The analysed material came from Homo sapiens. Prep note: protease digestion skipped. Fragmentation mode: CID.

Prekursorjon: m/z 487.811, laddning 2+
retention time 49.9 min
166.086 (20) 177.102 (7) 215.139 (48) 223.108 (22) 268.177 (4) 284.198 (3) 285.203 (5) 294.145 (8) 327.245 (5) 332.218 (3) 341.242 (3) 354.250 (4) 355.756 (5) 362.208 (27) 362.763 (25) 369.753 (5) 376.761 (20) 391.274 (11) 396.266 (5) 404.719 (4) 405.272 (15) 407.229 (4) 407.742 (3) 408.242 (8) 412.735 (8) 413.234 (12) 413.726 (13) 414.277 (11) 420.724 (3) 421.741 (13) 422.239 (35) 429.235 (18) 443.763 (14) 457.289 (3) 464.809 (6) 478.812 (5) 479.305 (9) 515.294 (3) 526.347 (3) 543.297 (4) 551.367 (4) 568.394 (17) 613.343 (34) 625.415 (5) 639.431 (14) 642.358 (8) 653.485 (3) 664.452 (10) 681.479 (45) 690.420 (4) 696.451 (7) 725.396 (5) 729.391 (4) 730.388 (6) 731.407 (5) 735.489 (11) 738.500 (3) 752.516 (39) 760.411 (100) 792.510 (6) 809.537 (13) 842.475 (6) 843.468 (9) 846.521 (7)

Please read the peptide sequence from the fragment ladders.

The precursor's neutral mass is 973.607 Da, given m/z 487.811 and charge 2+.

y series from the C-terminal end, starting value H2O + H+ (19.018):
y1 166.086: +147.068 = F
y2 223.108: +57.022 = G
y3 294.145: +71.037 = A
y4 407.229: +113.084 = L/I
y(n) 690.420: +283.191 = an unassigned stretch
y(n) 846.521: +156.101 = R
From the end of the y ladder to the whole peptide (MH+): 128.09 = K

b ions read from the N-terminal end; the starting point is a proton (1.007):
b2 285.203: +284.196 = possibly K + R
b(n) 568.394: +283.191 = an unassigned stretch
b(n) 681.479: +113.085 = L/I
b(n) 752.516: +71.037 = A
b(n) 809.537: +57.021 = G
Gap between the last b ion and the whole peptide (MH+, less water): 147.07 = F

What the steps support is KR<gap 283.191>LAGF; they leave the rest open. Any L could be I.

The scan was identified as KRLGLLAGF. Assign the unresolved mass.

The gap of 283.191 is LGL, calculated 283.190.
Whole peptide: calculated 973.607 Da, measured 973.607.

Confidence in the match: 99%
Identified fragments:
  166.09 y1
  223.11 y2
  294.15 y3
  407.23 y4
  690.42 y7
  846.52 y8
  285.20 b2
  568.39 b5
  681.48 b6
  341.24 b6^2+
  752.52 b7
  376.76 b7^2+
  809.54 b8
  405.27 b8^2+
  268.18 b2-17
  551.37 b5-17
  664.45 b6-17
  735.49 b7-17
  792.51 b8-17
  396.27 b8-18^2+
  653.49 a6
  284.20 int LGL
Probable co-eluting peptide: SRAGLQFPV, charge 2, m/z 487.77; its peaks: y2 215.14, y3 362.21, b6 613.34, y7 731.41, b7 760.41